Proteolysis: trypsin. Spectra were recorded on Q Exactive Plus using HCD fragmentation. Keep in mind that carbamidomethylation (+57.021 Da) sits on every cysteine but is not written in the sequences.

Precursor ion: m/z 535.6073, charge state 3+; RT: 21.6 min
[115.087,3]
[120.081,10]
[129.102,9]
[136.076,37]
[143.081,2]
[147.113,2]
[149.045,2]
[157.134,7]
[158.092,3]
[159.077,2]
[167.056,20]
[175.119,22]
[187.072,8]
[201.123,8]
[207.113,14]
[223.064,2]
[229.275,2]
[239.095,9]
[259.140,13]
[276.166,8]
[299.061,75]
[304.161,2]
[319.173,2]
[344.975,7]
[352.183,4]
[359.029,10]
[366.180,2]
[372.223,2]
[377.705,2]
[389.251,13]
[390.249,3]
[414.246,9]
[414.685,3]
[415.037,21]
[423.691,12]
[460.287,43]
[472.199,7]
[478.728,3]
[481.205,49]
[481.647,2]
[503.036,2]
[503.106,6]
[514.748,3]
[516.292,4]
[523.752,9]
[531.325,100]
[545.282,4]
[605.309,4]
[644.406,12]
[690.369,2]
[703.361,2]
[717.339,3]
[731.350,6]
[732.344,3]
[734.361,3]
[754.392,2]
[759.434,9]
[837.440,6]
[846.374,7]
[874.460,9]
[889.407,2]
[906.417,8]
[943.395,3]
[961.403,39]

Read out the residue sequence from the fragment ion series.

From precursor m/z 535.6073 and charge 3+, the neutral mass comes to 1603.800 Da.

Series: y; read from: C-terminus; start: water plus a proton (19.018):
y1 175.119: +156.101 = R
y2 276.166: +101.047 = T
y3 389.251: +113.085 = L/I
y4 460.287: +71.036 = A
y5 531.325: +71.038 = A
y6 644.406: +113.081 = L/I
y7 759.434: +115.028 = D
y8 874.460: +115.026 = D
How far from the last y ion to MH+? 730.35 = a gap that this step does not resolve

The b series goes from the N-terminus, and its starting value is a proton (1.007):
b 414.246: +413.239 = a gap that this step does not resolve
b 545.282: +131.036 = M
b 731.350: +186.068 = a gap that could be W, or A + D, or E + G
b 846.374: +115.024 = D
b 961.403: +115.029 = D

From these steps alone: [413.239 Da]M[186.068 Da]DDLAALTR. Mass does not tell L from I, so L stands for either.

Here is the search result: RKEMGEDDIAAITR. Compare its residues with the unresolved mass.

- RKE: calculated 413.239, observed 413.239
- GE: calculated 186.064, observed 186.068
Whole peptide: calculated 1603.799 Da, measured 1603.800.

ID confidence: 0.99
Assignments: int(AA-CO) = 115.087; int(AA) = 143.081; y1-NH3 = 158.092; int(GE-CO) = 159.077; y1 = 175.119; int(GE) = 187.072; y2-NH3 = 259.140; y2 = 276.166; b6++ = 366.180; y3-NH3 = 372.223; y3 = 389.251; b3 = 414.246; b7-H2O++ = 414.685; b7++ = 423.691; y4 = 460.287; b8-H2O++ = 472.199; b8++ = 481.205; y5 = 531.325; b4 = 545.282; y6 = 644.406; b6 = 731.350; y7 = 759.434; b7 = 846.374; y8 = 874.460; b8-H2O = 943.395; b8 = 961.403